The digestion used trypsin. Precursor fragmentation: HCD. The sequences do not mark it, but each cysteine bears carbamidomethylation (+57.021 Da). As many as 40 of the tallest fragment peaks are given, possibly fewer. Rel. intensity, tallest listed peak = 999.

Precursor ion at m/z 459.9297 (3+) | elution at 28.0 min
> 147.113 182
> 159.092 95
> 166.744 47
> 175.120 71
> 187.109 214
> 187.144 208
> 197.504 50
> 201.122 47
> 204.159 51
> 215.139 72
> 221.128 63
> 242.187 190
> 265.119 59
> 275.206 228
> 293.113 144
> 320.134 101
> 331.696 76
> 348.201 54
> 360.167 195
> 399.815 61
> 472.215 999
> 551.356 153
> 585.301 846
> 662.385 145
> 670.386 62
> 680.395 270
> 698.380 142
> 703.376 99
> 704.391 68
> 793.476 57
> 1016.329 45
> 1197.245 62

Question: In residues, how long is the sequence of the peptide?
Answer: Residue count: 11.

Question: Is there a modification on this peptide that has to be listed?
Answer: Modifications to report: none.

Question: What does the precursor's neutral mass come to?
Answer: The m/z less the proton mass (1.00728), all multiplied by 3, is 1376.767 Da.

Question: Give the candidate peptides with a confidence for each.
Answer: ERADLIEYLKK, probability 0.99

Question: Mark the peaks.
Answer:
m/z 147.113: y1
m/z 275.206: y2
m/z 551.356: y4
m/z 680.395: y5
m/z 793.476: y6
m/z 472.215: b4
m/z 585.301: b5
m/z 698.380: b6
m/z 662.385: y5-H2O
m/z 331.696: y5-H2O²⁺
m/z 670.386: a6
m/z 242.187: int(LK)
m/z 265.119: int(EY-CO)
m/z 293.113: int(EY)

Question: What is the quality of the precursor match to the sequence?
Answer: The error is +0.7 ppm, given a calculated m/z of 459.9294.

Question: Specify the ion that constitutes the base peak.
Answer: mz=472.215; ion=b4; description=the first 4 residues (ERAD), charge 1+

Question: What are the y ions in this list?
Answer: y1, y2, y4, y5 and y6.